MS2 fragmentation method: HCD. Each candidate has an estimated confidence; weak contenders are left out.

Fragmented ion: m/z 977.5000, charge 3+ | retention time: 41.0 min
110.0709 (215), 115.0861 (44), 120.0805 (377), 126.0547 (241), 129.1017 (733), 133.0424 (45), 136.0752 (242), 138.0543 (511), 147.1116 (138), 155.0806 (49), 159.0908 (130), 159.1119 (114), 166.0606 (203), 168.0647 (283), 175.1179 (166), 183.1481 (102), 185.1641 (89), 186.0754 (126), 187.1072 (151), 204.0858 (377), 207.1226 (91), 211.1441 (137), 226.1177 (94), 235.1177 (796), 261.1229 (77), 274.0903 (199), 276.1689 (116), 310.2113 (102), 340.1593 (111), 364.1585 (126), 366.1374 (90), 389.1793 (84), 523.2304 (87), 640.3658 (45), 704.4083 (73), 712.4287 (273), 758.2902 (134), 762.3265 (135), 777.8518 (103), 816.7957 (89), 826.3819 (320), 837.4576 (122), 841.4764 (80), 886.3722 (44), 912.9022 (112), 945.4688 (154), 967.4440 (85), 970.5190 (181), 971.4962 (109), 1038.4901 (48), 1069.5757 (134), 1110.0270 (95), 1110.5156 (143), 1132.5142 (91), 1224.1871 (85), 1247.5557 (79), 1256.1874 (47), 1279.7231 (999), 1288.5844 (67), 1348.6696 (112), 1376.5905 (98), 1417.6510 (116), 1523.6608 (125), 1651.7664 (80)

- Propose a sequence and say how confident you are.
  PHEC[Carbamidomethyl]YAKVFDEFKPLVEEPQNLIK, probability 99%

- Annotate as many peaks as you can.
  147.1116	y1
712.4287	y6
841.4764	y7
970.5190	y8
1069.5757	y9
1279.7231	y11
640.3658	y11 2+
704.4083	y12 2+
1348.6696	y22 2+
235.1177	b2
364.1585	b3
758.2902	b6
886.3722	b7
1132.5142	b9
1247.5557	b10
1376.5905	b11
1523.6608	b12
762.3265	b12 2+
1651.7664	b13
826.3819	b13 2+
1110.0270	b18 2+
129.1017	y1-H2O
967.4440	b8-H2O
207.1226	a2
971.4962	parent-H2O 3+
183.1481	int PL-CO
211.1441	int PL
226.1177	int PQ
276.1689	int FK
310.2113	int PLV
340.1593	int PQN
523.2304	int C[Carbamidomethyl]YAK
110.0709	Imm-H
120.0805	Imm-F
133.0424	Imm-C(cam)
136.0752	Imm-Y

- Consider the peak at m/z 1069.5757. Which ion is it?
  The peak at m/z 1069.5757 is the ion y9, which here means the last 9 residues (VEEPQNLIK), charge 1+.

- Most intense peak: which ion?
  m/z 1279.7231 corresponds to y11, i.e. the last 11 residues (PLVEEPQNLIK), charge 1+.

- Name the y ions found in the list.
  y1, y6, y7, y8, y9, y11, y12 and y22.

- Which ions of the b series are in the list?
  b2, b3, b6, b7, b9, b10, b11, b12, b13 and b18.